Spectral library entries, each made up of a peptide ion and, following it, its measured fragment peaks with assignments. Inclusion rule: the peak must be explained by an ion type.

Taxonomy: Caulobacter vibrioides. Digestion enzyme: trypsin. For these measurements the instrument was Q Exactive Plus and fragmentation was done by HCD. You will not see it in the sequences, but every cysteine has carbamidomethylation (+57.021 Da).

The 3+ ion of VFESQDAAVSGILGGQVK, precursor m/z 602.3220
129.102:35 y1-H2O; 130.086:9 y1-NH3
147.113:7 y1; 219.149:45 a2
240.134:45 int AVS-H2O; 243.109:33 int GGQ
246.182:7 y2; 247.145:48 b2
258.145:22 int AVS; 342.178:20 int GGQV
356.194:6 int LGGQ; 357.211:27 y3-NH3
431.263:10 y4; 488.282:100 y5
706.306:11 b6; 771.471:27 y8
848.381:25 b8; 858.500:59 y9
Match confidence: secure

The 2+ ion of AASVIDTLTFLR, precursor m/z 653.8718
115.087:18 a2; 120.081:14 Imm-F
143.082:43 b2; 175.119:13 y1
212.103:51 b3-H2O; 230.113:18 b3
311.170:29 b4-H2O; 536.318:10 y4
649.401:14 y5; 750.453:50 y6
865.478:100 y7; 978.559:93 y8
Match confidence: secure

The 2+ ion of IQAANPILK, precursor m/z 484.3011
70.066:7 Imm-P; 84.045:4 Imm-Q-NH3
84.081:2 Imm-K-NH3; 86.097:100 Imm-L/I
101.071:3 Imm-Q; 129.102:4 y1-H2O
130.086:3 y1-NH3; 147.113:6 y1
183.149:3 int PI-CO; 186.088:2 int AN
211.144:2 int PI; 214.155:2 a2
225.123:8 b2-NH3; 242.150:13 b2
257.123:3 int AAN; 260.196:6 y2
313.187:2 b3; 324.227:2 int PIL
325.185:2 int NPI; 354.176:3 int AANP
470.333:14 y4; 584.376:3 y5
655.415:4 y6; 726.450:22 y7
837.481:6 y8-NH3; 854.502:4 y8
Match confidence: secure

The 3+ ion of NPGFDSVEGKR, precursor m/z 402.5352
84.045:52 Imm-E-H2O; 84.081:43 Imm-K-NH3
87.056:14 a1; 102.055:58 Imm-E
120.081:42 Imm-F; 175.119:67 y1
180.622:25 y3^2+; 195.077:16 b2-NH3
212.104:13 b2; 236.137:44 y4-H2O^2+
338.190:22 y6^2+; 360.234:63 y3
395.705:18 y7^2+; 489.278:100 y4
Match confidence: secure

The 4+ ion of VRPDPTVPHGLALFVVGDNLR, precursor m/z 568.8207
175.119:7 y1; 337.183:4 y6^2+
402.244:24 y3; 468.256:20 b4
500.274:6 b9^2+; 517.274:12 y4
528.783:31 b10^2+; 574.295:100 y5
585.326:29 b11^2+; 620.844:92 b12^2+
673.361:53 y6; 677.385:64 b13^2+
750.919:18 b14^2+; 751.422:18 b14^2+ iso1
765.419:29 b7; 772.432:6 y7
Match confidence: secure